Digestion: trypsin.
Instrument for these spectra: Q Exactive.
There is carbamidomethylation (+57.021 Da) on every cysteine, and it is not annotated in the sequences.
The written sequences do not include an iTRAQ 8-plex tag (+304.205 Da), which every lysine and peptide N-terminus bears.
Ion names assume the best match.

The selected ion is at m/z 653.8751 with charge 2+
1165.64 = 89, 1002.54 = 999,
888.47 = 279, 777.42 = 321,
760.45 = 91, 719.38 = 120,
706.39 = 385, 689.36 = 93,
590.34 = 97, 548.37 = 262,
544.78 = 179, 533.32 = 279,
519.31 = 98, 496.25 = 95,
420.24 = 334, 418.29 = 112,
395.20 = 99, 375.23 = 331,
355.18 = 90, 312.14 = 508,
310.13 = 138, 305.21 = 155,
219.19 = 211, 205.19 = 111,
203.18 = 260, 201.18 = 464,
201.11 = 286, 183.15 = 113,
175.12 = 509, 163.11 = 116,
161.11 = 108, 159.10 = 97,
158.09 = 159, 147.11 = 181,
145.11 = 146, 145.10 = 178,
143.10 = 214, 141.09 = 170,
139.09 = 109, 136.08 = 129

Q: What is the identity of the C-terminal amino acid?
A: R, that is, arginine.

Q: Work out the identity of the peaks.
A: 175.12 (y1+) | 395.20 (y3+) | 496.25 (y4+) | 706.39 (y6+) | 777.42 (y7+) | 158.09 (y1-NH3+) | 689.36 (y6-NH3+) | 136.08 (imm(Y)) | 305.21 (cleaved tag)

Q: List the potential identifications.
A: {"PQAPITGYR": "99%"}

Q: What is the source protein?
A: Fibronectin (FN1, P02751), residues 834 to 842.

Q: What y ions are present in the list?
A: y1, y3, y4, y6 and y7.

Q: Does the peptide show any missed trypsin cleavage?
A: No missed cleavages.